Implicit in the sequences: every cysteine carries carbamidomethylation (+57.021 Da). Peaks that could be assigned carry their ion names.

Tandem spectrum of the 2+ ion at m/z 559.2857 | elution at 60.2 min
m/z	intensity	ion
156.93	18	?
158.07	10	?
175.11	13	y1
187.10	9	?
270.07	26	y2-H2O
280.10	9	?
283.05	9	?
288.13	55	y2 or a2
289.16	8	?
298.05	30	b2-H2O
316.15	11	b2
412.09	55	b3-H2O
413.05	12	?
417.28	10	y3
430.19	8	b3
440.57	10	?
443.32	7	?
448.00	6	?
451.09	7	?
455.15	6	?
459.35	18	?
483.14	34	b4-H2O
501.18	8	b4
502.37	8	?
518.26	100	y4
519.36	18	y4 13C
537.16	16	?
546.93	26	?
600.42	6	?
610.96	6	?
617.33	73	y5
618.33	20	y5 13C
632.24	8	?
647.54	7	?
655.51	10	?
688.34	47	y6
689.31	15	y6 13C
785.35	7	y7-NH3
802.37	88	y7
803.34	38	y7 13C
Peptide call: EWNAVTELR
Est. probability: 99%
Chemical formula: C49H76N14O16
Theoretical neutral mass: 1116.5564 Da
Intensity explained: 75%
Backbone bonds with an ion: 6 of 8
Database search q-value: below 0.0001
Measured neutral mass: 1116.557 Da

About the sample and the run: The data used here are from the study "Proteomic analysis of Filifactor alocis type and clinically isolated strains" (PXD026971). In terms of species, the sample is from Filifactor alocis. The study compares the whole proteomes of a Filifactor alocis reference strain and nine clinical oral isolates by label-free quantification, in triplicate cultures per strain. Strains carrying the RTX toxin gene ftxA are compared with strains lacking it. Plate-grown cells (FAA, anaerobic, 3 days) suspended in PBS, digested with PreOmics iST kit; nano-LC C18 (EASY-Spray) 110 min gradient, Orbitrap Fusion DDA, HCD ion trap MS/MS; pooled reference sample for Progenesis label-free quantification. Recorded for this sample: material: cells; medium: fastidious anaerobe agar; time: 3 days; extract: tryptic digest (PreOmics iST). The digest was prepared with trypsin. Setup: Orbitrap Fusion, HCD. Expect fragment mass errors of up to 0.5 m/z.